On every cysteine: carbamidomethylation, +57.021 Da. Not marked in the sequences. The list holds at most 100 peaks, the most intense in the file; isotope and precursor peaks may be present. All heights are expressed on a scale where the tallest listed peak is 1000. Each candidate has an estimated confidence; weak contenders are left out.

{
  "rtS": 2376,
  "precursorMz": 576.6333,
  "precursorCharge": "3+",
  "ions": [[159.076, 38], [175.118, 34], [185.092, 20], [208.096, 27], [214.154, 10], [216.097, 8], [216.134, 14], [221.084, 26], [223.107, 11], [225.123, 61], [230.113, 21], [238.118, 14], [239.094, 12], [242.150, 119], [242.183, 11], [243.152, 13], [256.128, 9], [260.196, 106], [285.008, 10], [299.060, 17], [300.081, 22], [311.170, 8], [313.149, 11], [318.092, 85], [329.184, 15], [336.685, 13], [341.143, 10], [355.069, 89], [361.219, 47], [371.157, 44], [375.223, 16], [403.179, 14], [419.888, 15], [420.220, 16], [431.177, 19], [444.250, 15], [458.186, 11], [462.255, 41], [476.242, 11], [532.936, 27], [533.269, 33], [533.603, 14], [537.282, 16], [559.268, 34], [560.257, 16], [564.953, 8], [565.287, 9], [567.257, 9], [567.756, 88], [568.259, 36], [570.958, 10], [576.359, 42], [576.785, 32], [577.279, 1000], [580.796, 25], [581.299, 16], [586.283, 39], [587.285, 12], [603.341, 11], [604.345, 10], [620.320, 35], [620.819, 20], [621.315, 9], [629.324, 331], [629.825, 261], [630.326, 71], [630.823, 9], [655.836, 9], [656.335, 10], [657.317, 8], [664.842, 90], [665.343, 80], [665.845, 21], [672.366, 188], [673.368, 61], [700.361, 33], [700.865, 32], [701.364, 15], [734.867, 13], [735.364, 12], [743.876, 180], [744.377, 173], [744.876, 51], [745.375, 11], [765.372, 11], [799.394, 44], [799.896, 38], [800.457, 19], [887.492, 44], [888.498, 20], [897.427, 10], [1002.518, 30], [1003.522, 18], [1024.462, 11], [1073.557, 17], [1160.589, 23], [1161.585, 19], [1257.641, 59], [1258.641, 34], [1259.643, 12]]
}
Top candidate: LQSAAPSADSKPVDVSR, very high, 99%
Calculated mass: 1726.8850 Da | Precursor mass error: -4.0 ppm | Share of listed intensity explained: 58% | Bonds covered: 13 of 16 | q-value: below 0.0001 | Precursor neutral mass: 1726.878 Da | Order not fixed by the main ion series: L1-Q2, P12-V13, V15-S16
Fragment assignments: 159.08 (internal SA) | 175.12 (y1+) | 185.09 (internal PS) | 214.15 (a2+) | 216.10 (internal QS) | 216.13 (internal SK) | 225.12 (b2-NH3+) | 230.11 (y4-NH3++) | 238.12 (internal APS-H2O) | 242.15 (b2+) | 243.15 (b2+ iso1) | 256.13 (internal APS) | 311.17 (b3-H2O+) | 329.18 (b3+) | 336.69 (y6++) | 361.22 (y3+) | 371.16 (internal PSAD) | 444.25 (y8++) | 458.19 (internal PSADS) | 476.24 (y4+) | 537.28 (y10++) | 570.96 (p-NH3+++) | 580.80 (y11++) | 581.30 (y11++ iso1) | 586.28 (internal PSADSK) | 587.29 (internal PSADSK iso1) | 620.32 (y12-H2O++) | 620.82 (y12-H2O++ iso1) | 621.32 (y12-H2O++ iso2) | 629.32 (y12++) | 629.83 (y12++ iso1) | 630.33 (y12++ iso2) | 630.82 (y12++ iso3) | 655.84 (y13-H2O++) | 656.34 (y13-NH3++) | 664.84 (y13++) | 665.34 (y13++ iso1) | 665.85 (y13++ iso2) | 672.37 (y6+) | 673.37 (y6+ iso1) | 700.36 (y14++) | 700.87 (y14++ iso1) | 701.36 (y14++ iso2) | 734.87 (y15-H2O++) | 735.36 (y15-H2O++ iso1) | 743.88 (y15++) | 744.38 (y15++ iso1) | 744.88 (y15++ iso2) | 745.38 (y15++ iso3) | 799.39 (y16-NH3++) | 799.90 (y16-NH3++ iso1) | 800.46 (y7+) | 887.49 (y8+) | 888.50 (y8+ iso1) | 1002.52 (y9+) | 1003.52 (y9+ iso1) | 1073.56 (y10+) | 1160.59 (y11+) | 1161.59 (y11+ iso1) | 1257.64 (y12+) | 1258.64 (y12+ iso1) | 1259.64 (y12+ iso2)

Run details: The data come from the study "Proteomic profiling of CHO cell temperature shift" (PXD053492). The sample under study is from Cricetulus griseus. Sample conditions: strain: CHO-K1 (monoclonal antibody producing); material: cells; medium: SFM-II; treatment: 37 °C (no shift). Proteins were cut into peptides with trypsin. How were the spectra acquired? On Orbitrap Eclipse, using HCD.